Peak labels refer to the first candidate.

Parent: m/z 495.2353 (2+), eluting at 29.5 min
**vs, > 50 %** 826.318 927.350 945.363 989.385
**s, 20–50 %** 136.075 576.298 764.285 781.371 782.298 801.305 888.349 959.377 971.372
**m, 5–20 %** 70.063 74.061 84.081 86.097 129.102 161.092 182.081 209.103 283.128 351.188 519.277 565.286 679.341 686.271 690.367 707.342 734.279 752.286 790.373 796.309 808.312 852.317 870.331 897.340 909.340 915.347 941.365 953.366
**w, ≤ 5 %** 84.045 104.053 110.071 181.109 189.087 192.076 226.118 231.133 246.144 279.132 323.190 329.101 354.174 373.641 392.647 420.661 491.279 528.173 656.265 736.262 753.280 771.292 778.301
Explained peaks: y1 = 182.081; y2 = 283.128; b3 = 351.188; b5 = 519.277; b6 = 576.298; b7 = 707.342; b7++ = 354.174; b8-H2O = 790.373; a3 = 323.190; a5 = 491.279; a7 = 679.341; imm P = 70.063; imm T = 74.061; imm M = 104.053; imm H = 110.071; imm Y = 136.075
Call: RGHPAGMTY
Assignment confidence: 0.98
Not ruled out: none close
Modified residues: none | Monoisotopic mass: 988.4549 Da | Intensity explained: 22% | Backbone bonds with an ion: 5 of 8 | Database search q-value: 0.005 | Organism: Homo sapiens | Measured neutral mass: 988.456 Da

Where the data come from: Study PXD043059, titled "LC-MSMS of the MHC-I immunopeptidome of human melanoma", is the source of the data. Sampled organism(s): Homo sapiens. Experimental condition: extract: MHC class I immunoprecipitated peptides. The peptides under study were measured in the absence of a protease digestion step. Measurements were performed with orbitrap as the instrument.